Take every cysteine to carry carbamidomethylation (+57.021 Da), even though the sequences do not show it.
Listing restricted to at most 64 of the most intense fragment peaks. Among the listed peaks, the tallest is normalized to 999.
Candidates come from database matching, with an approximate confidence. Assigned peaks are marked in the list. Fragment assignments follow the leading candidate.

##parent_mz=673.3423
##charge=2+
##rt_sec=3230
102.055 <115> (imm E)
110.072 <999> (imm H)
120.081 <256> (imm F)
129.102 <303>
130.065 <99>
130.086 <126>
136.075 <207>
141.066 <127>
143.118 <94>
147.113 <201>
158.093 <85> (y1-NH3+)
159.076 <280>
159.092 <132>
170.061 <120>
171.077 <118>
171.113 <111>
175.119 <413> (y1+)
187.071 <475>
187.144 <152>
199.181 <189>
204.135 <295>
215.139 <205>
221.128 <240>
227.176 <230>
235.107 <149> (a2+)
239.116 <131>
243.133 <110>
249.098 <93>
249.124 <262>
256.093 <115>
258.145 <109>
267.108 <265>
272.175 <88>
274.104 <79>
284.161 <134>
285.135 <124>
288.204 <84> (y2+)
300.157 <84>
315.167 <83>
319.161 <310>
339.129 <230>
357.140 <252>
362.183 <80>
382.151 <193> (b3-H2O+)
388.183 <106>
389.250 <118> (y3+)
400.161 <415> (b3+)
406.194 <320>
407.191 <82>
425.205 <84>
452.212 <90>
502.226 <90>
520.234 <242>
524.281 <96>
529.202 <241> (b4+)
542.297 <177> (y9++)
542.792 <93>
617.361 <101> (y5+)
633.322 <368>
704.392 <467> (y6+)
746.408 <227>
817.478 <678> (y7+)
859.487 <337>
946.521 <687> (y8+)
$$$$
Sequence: DFHEISVETLR
Probability correct: 0.99
Mods: none
Error: +2.0 ppm
Intensity explained: 38%
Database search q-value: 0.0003
Protein: Alanine glyoxylate aminotransferase (PHATRDRAFT_49601, B7GB64)
Protein positions: 333-343
Residues the ladder does not order: D1-F2, V7-E8

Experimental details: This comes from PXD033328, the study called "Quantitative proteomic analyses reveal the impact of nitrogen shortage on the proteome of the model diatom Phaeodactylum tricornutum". The origin of the sample is Phaeodactylum tricornutum. Recorded for this sample: strain: Pt1 CCMP2561; material: cells; time: 7 days. Digestion protease: trypsin. The instrument in this experiment was Q Exactive HF; ions were fragmented by HCD.